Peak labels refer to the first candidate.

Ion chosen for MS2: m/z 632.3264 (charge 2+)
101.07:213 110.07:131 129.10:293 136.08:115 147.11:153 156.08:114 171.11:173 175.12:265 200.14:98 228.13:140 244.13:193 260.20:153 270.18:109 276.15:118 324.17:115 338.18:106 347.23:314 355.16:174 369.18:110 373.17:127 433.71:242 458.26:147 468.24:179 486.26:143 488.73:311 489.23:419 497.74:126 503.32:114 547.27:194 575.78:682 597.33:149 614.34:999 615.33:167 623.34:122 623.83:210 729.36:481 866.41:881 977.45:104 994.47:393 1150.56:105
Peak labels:
175.12 → y1 +R
338.18 → y2 +Y
729.36 → y5 +DYI
866.41 → y6 +H
433.71 → y6^2
994.47 → y7 +Q
497.74 → y7^2
547.27 → y8^2 +V
1150.56 → y9 +G
575.78 → y9^2
171.11 → b2 +IG
270.18 → b3 +V
977.45 → y7-17
488.73 → y7-18^2
489.23 → y7-17^2
200.14 → int VQ-28
228.13 → int VQ
101.07 → Q immonium
110.07 → H immonium
136.08 → Y immonium
Call: IGVQHDYIYR
Reliability: 99%
Cleavages seen: 7 of 9
Observed mass: 1262.638 Da

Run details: Digestion enzyme: trypsin. Mass spectrometer Orbitrap Exploris 480, fragmentation HCD.